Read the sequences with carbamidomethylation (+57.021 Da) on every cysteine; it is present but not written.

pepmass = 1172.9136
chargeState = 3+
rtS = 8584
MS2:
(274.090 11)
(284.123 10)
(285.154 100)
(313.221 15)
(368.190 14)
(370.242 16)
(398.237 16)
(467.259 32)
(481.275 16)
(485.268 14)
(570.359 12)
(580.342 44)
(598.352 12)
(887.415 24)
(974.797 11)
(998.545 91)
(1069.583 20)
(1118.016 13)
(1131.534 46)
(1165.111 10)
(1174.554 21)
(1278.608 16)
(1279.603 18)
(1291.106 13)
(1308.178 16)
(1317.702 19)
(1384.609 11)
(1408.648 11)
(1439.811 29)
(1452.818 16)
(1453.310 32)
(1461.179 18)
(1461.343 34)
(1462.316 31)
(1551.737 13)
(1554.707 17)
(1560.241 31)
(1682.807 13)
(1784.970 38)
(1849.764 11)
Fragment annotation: [(887.42, "y8"), (1131.53, "y10"), (1278.61, "y11"), (1554.71, "y13"), (1682.81, "y14"), (1291.11, "y23^2+"), (1461.18, "y27^2+"), (1560.24, "y29^2+"), (285.15, "b3"), (398.24, "b4"), (1551.74, "y29-NH3^2+"), (370.24, "a4"), (1279.60, "y11 isotope")]
Sequences that fit:
- GINLPTPSGVSPNDLDASVKFEFPFPSAEEAQR, high, 90%
Molecular formula: C157H238N40O52; Precursor error: -0.5 ppm; Explained intensity: 37%; Backbone bonds with an ion: 9 of 32; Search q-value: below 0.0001; Observed mass: 3515.719 Da; Order not fixed by the main ion series: G1-N3, P5-T6, P7-V10, S11-V19, F21-E22, P24-F25, P26-R33

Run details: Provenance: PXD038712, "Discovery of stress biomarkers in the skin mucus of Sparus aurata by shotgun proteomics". Sample species: Sparus aurata. Experimental condition: material: skin mucus; treatment: hypoxia. Digest: trypsin. The mass spectrometer was Q Exactive.